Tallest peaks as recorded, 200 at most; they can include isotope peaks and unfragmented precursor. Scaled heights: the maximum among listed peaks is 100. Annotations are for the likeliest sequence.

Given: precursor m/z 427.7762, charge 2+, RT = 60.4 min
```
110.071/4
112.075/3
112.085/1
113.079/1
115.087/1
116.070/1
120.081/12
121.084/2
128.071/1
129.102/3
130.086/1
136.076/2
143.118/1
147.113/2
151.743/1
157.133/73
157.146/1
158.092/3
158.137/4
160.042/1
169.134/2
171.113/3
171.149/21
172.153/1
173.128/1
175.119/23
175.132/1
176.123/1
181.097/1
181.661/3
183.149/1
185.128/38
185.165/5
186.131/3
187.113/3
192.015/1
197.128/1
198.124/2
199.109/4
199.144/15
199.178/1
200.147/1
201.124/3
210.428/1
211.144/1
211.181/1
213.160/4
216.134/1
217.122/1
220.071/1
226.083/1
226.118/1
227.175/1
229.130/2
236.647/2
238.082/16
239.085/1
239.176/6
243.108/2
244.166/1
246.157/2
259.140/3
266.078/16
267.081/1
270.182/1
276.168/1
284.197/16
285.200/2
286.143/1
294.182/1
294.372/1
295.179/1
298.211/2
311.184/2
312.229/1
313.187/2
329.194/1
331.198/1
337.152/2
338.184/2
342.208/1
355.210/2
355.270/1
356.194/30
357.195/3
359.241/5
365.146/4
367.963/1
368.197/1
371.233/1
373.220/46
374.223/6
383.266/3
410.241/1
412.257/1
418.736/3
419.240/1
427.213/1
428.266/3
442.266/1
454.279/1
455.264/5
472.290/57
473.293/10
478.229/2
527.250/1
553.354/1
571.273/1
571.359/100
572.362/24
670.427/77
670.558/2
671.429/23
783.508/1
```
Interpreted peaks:
m/z 157.133: a2
m/z 158.092: y1-NH3
m/z 158.137: a2 isotope
m/z 169.134: int. VP-CO
m/z 171.113: int. PT-CO
m/z 171.149: int. VV-CO
m/z 172.153: int. VV-CO isotope
m/z 175.119: y1
m/z 176.123: y1 isotope
m/z 181.097: int. PT-H2O
m/z 185.128: b2
m/z 185.165: int. LV-CO
m/z 186.131: b2 isotope
m/z 197.128: int. VP
m/z 199.109: int. PT
m/z 199.144: int. VV
m/z 200.147: int. VV isotope
m/z 213.160: int. LV
m/z 236.647: y4++
m/z 259.140: y2-NH3
m/z 276.168: y2
m/z 284.197: b3
m/z 285.200: b3 isotope
m/z 298.211: int. VVV
m/z 312.229: int. LVV
m/z 355.210: y3-H2O
m/z 355.270: a4
m/z 356.194: y3-NH3
m/z 357.195: y3-NH3 isotope
m/z 373.220: y3
m/z 374.223: y3 isotope
m/z 383.266: b4
m/z 454.279: y4-H2O
m/z 455.264: y4-NH3
m/z 472.290: y4
m/z 473.293: y4 isotope
m/z 553.354: y5-H2O
m/z 571.359: y5
m/z 572.362: y5 isotope
m/z 670.427: y6
m/z 671.429: y6 isotope
m/z 783.508: y7
Suggested sequence: ALVVVPTR [firm, 99%]
Mods: none
Molecular formula: C39H71N11O10
Monoisotopic mass: 853.5385 Da
Backbone bonds with an ion: 7 of 7
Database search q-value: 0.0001
Protein match: RNA helicase (rhlE, O05855)
Neutral mass: 853.538 Da

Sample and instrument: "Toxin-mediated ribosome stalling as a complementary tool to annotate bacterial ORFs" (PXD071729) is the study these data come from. The sample material stems from Mycobacterium tuberculosis H37Rv. Peptides were generated by digestion with trypsin. For these measurements the instrument was Orbitrap Eclipse.